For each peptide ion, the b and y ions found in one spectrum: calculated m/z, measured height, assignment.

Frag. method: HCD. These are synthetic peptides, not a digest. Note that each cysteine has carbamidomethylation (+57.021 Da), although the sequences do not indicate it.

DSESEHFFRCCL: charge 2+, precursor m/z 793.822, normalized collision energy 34
(902.40; 100) y6;
(755.33; 71) y5;
(1039.46; 54) y7;
(520.23; 45) y7^2+;
(608.26; 29) y4;
(685.24; 25) b6;
(203.07; 22) b2;
(332.11; 15) b3;
(1255.53; 15) y9;
(628.27; 14) y9^2+;
(736.31; 12) y11^2+;
(832.31; 12) b7;
(1168.50; 12) y8;
(292.13; 10) y2;
(452.16; 10) y3;
(419.14; 8) b4;
(728.27; 7) b11^2+;
(568.24; 5) b9^2+;
(648.26; 5) b10^2+;
(692.79; 4) y10^2+;
(979.38; 4) b8;
(584.75; 3) y8^2+;
(1135.48; 3) b9;
(132.10; 2) y1;
(548.18; 2) b5;
(1384.58; 1) y10

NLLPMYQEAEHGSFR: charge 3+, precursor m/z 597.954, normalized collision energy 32
(726.32; 100) y12^2+;
(228.13; 73) b2;
(341.22; 59) b3;
(612.28; 38) y10^2+;
(603.30; 26) y5;
(466.24; 23) y4;
(677.80; 22) y11^2+;
(803.38; 22) y7;
(932.42; 22) y8;
(1223.54; 22) y10;
(1060.48; 18) y9;
(782.86; 15) y13^2+;
(732.34; 14) y6;
(175.12; 7) y1;
(1354.58; 7) y11;
(530.74; 6) y9^2+;
(302.15; 4) y5^2+;
(322.19; 3) y2;
(409.22; 3) y3;
(466.71; 3) y8^2+;
(402.19; 2) y7^2+;
(692.32; 1) b12^2+

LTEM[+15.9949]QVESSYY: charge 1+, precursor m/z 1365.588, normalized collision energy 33
(619.28; 100) b5;
(718.34; 73) b6;
(491.22; 56) b4;
(847.39; 34) b7;
(344.18; 30) b3;
(215.14; 14) b2;
(345.14; 7) y2

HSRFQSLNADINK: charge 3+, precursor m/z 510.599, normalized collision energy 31
(578.78; 100) b10^2+;
(485.75; 21) b8^2+;
(261.16; 18) y2;
(696.87; 18) y12^2+;
(521.26; 15) b9^2+;
(147.11; 13) y1;
(374.24; 11) y3;
(372.18; 10) b6^2+;
(428.72; 9) b7^2+;
(674.35; 8) y6;
(1156.55; 8) b10;
(635.32; 7) b11^2+;
(328.67; 6) b5^2+;
(692.34; 5) b12^2+;
(560.30; 4) y5;
(656.33; 4) b5;
(856.44; 4) b7;
(489.27; 3) y4;
(653.35; 3) y11^2+;
(743.36; 3) b6;
(225.10; 2) b2;
(381.20; 2) b3;
(528.27; 2) b4;
(874.46; 2) y8;
(970.49; 2) b8;
(191.10; 1) b3^2+

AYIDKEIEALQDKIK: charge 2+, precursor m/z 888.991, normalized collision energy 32
(1186.67; 100) y10;
(235.11; 86) b2;
(944.54; 61) y8;
(1057.63; 61) y9;
(771.94; 46) y13^2+;
(720.36; 43) b6;
(657.89; 39) y11^2+;
(815.50; 39) y7;
(815.94; 36) b14^2+;
(1429.79; 36) y12;
(744.46; 32) y6;
(833.44; 29) b7;
(1314.76; 29) y11;
(715.40; 25) y12^2+;
(1146.60; 18) b10;
(147.11; 14) y1;
(260.20; 14) y2;
(388.29; 14) y3;
(631.38; 14) y5;
(1033.52; 14) b9;
(348.19; 11) b3;
(463.22; 11) b4;
(503.32; 11) y4;
(591.31; 11) b5;
(853.47; 11) y14^2+;
(962.48; 11) b8;
(1389.69; 11) b12

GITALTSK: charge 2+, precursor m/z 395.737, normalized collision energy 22
(620.36; 100) y6;
(171.11; 17) b2;
(519.31; 15) y5;
(310.68; 11) y6^2+;
(448.28; 11) y4;
(335.19; 5) y3;
(272.16; 4) b3;
(234.14; 2) y2

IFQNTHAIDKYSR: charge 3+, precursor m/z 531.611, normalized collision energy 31
(740.37; 100) y12^2+;
(666.84; 55) y11^2+;
(741.37; 38) b6;
(602.81; 35) y10^2+;
(553.31; 18) y4;
(668.34; 16) y5;
(852.46; 16) y7;
(261.16; 15) b2;
(495.26; 14) y8^2+;
(545.79; 11) y9^2+;
(781.42; 11) y6;
(989.52; 7) y8;
(425.21; 6) y3;
(175.12; 4) y1;
(1090.56; 4) y9;
(262.15; 3) y2;
(426.73; 3) y7^2+;
(1204.61; 3) y10;
(389.22; 2) b3;
(812.40; 2) b7;
(406.71; 1) b7^2+;
(604.31; 1) b5